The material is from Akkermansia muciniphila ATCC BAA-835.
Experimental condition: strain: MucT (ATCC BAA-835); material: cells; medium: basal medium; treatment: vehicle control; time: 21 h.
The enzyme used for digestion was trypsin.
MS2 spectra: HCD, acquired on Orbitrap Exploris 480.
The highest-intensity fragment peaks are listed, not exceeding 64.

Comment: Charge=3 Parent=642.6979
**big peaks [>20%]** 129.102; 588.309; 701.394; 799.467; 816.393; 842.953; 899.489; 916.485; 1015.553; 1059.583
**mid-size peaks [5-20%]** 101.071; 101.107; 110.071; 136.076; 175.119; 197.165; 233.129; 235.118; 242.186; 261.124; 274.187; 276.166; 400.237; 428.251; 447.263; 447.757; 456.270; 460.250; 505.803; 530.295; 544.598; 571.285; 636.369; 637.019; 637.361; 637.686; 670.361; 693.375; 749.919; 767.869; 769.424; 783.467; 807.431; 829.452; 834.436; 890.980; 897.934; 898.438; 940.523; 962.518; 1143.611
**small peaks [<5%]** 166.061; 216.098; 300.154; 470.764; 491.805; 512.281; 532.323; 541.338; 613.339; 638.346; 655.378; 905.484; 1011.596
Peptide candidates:
1) KIADLNKQVSQLQGEVR: 0.99
Formula: C82H144N26O27
Calculated monoisotopic mass: 1925.0694 Da
Matched intensity: 50%
Cleavages seen: 15 of 16
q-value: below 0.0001
Protein: Uncharacterized protein (Amuc_1426, B2UKX5)
Residues: 206-222
Protein's organism: Akkermansia muciniphila
Observed mass: 1925.072 Da
Residues whose order the peaks leave open: G14-E15
Fragment annotation: 175.119 = y1 | 274.187 = y2 | 460.250 = y4 | 588.309 = y5 | 701.394 = y6 | 829.452 = y7 | 916.485 = y8 | 1015.553 = y9 | 1143.611 = y10 | 693.375 = y12^2 | 749.919 = y13^2 | 807.431 = y14^2 | 842.953 = y15^2 | 899.489 = y16^2 | 242.186 = b2 | 428.251 = b4 | 541.338 = b5 | 655.378 = b6 | 783.467 = b7 | 456.270 = b8^2 | 505.803 = b9^2 | 571.285 = y5-17 | 834.436 = y15-17^2 | 890.980 = y16-17^2 | 637.361 = b6-18 | 638.346 = b6-17 | 447.263 = b8-18^2 | 447.757 = b8-17^2 | 101.107 = a1 | 637.019 = p-17^3 | 216.098 = int. SQ | 300.154 = int. IAD | 101.071 = Q immonium